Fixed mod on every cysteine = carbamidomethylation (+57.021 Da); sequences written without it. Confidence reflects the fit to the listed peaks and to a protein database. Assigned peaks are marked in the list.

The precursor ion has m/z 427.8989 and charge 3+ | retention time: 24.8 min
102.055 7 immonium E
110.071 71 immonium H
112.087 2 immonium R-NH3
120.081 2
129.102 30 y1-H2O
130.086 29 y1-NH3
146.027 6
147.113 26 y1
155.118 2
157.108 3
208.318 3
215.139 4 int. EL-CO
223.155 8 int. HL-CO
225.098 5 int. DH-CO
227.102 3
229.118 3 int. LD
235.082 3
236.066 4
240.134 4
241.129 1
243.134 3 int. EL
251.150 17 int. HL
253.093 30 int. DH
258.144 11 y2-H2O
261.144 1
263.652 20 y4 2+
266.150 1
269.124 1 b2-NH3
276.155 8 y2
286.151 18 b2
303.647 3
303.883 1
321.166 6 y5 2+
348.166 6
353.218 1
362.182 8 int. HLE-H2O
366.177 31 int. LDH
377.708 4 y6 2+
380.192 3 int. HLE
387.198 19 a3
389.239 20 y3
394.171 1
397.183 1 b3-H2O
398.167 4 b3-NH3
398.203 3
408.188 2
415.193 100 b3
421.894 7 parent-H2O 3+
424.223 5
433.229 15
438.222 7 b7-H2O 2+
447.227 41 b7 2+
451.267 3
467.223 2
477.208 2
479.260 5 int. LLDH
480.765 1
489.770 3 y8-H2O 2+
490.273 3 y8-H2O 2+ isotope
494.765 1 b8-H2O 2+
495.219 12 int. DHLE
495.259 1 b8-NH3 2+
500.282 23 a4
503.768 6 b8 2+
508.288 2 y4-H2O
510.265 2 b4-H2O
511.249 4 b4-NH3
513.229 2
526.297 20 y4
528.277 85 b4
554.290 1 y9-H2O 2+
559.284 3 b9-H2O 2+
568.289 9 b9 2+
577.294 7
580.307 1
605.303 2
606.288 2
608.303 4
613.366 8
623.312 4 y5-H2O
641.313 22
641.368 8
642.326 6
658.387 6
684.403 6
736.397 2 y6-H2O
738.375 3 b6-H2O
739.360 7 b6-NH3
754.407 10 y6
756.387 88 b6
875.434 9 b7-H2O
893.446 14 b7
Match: REELLDHLEK
Certainty: confident
PTMs: none
Molecular formula: C55H92N16O19
Calculated mass: 1280.6725 Da
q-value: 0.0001
Observed mass: 1280.675 Da

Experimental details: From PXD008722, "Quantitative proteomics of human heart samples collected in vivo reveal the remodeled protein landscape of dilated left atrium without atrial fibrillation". organism=Homo sapiens. Sample details: material: right atrium biopsy; clinical group: mitral valve regurgitation; fraction: 4. The proteins were cleaved with trypsin. For these measurements the instrument was Q Exactive and fragmentation was done by HCD.